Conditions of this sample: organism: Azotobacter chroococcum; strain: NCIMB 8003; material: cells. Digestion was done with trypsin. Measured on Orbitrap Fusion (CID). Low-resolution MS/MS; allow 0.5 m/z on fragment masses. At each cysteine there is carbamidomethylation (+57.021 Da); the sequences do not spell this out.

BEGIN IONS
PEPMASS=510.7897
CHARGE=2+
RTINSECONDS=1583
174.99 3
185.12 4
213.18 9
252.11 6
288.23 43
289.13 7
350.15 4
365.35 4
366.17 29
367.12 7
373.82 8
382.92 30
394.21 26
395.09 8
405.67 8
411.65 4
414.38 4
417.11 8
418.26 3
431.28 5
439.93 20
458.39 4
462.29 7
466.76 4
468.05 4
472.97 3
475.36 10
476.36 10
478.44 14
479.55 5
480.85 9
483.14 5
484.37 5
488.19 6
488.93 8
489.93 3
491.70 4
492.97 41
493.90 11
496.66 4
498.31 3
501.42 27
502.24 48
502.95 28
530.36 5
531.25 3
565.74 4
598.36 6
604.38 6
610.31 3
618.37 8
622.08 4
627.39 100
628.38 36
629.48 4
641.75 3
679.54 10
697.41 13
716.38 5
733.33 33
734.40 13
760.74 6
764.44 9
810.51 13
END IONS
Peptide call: AANHPLELR [confident]
Chemical formula: C44H73N15O13 | Error: +13.3 ppm | Explained intensity: 54% | Bonds covered: 7 of 8 | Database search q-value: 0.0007 | Residues the ladder does not order: L8-R9
Marked peaks: [(288.23, "y2"), (366.17, "a4"), (373.82, "y6-H2O^2"), (382.92, "y6^2"), (394.21, "b4"), (395.09, "b4 13C"), (439.93, "y7^2"), (475.36, "y8^2"), (502.24, "p-H2O^2"), (530.36, "y4"), (604.38, "b6"), (627.39, "y5"), (628.38, "y5 13C"), (716.38, "b7-NH3"), (733.33, "b7"), (734.40, "b7 13C"), (764.44, "y6")]